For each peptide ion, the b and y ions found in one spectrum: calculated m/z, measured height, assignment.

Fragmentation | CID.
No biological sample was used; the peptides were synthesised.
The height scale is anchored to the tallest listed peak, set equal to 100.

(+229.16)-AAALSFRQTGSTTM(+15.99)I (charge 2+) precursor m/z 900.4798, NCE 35
279.137;3(y(2)) 301.207;19(b(1))
372.244;26(b(2)) 380.185;3(y(3))
443.282;51(b(3)) 473.787;5(b(7)^2)
481.233;1(y(4)) 537.817;3(b(8)^2)
556.366;33(b(4)) 568.265;2(y(5))
579.285;3(y(10)^2) 588.340;5(b(9)^2)
616.851;6(b(10)^2) 622.801;1(y(11)^2)
625.286;7(y(6)) 643.398;21(b(5))
660.367;14(b(11)^2) 710.891;29(b(12)^2)
714.861;1(y(13)^2) 726.334;5(y(7))
750.380;3(y(14)^2) 761.415;92(b(13)^2)
790.466;16(b(6)) 834.932;100(b(14)^2)
854.392;8(y(8)) 946.567;23(b(7))
1010.494;7(y(9)) 1074.626;11(b(8))
1157.562;11(y(10)) 1175.673;17(b(9))
1232.695;9(b(10)) 1244.594;28(y(11))
1319.727;8(b(11)) 1357.678;14(y(12))
1420.775;11(b(12)) 1428.715;12(y(13))
1499.752;15(y(14)) 1521.822;7(b(13))

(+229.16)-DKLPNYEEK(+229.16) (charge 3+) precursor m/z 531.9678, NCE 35
293.692;4(b(3)^2) 342.218;5(b(4)^2)
345.197;9(b(1)) 376.276;74(y(1))
399.240;10(b(5)^2) 456.237;4(y(5)^2)
473.292;19(b(2)) 480.771;20(b(6)^2)
504.764;35(y(6)^2) 505.318;100(y(2))
545.293;10(b(7)^2) 561.306;4(y(7)^2)
586.376;31(b(3)) 609.814;13(b(8)^2)
625.353;1(y(8)^2) 634.361;69(y(3))
683.429;8(b(4)) 797.424;36(y(4))
911.467;7(y(5)) 960.535;1(b(6))
1008.520;3(y(6))

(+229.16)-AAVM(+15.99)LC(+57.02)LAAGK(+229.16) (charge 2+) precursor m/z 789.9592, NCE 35
301.207;40(b(1)) 344.731;16(y(5)^2)
372.244;75(b(2)) 376.276;28(y(1))
433.297;92(y(2)) 471.313;100(b(3))
504.334;90(y(3)) 554.806;48(y(8)^2)
575.371;87(y(4)) 618.348;36(b(4))
639.859;2(y(10)^2) 688.456;59(y(5))
731.432;28(b(5)) 848.486;98(y(6))
891.463;27(b(6)) 961.570;70(y(7))
1004.547;33(b(7)) 1075.584;45(b(8))
1108.606;39(y(8)) 1146.621;35(b(9))
1203.643;12(b(10)) 1207.674;18(y(9))
1278.711;20(y(10))